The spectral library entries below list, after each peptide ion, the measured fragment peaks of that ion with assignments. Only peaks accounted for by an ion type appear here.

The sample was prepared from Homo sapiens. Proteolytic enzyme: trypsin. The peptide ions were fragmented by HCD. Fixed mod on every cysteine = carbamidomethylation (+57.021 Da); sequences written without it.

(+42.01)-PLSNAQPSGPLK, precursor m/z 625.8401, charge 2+
112.076 95 a1
129.102 10 y1-H2O
130.086 8 y1-NH3
147.113 13 y1
155.081 6 internal-GP
225.160 62 a2
235.144 19 b2-H2O
242.113 4 internal-PSG
253.155 22 b2
273.121 4 internal-SNA
322.175 7 b3-H2O
340.187 15 b3
357.249 9 y3
401.181 4 internal-SNAQ
414.267 11 y4
436.218 4 b4-H2O
452.251 9 internal-PSGPL
454.232 7 b4
501.300 4 y5
525.270 13 b5
598.356 71 y6
616.837 10 p-H2O++
617.324 7 p-NH3++
653.327 6 b6
708.405 3 y7-H2O
709.387 7 y7-NH3
797.453 20 y8
894.444 4 b9
911.491 26 y9
980.527 5 y10-H2O
981.509 9 y10-NH3
998.525 100 y10
1094.583 6 y11-NH3
1111.608 49 y11
Match probability: 99%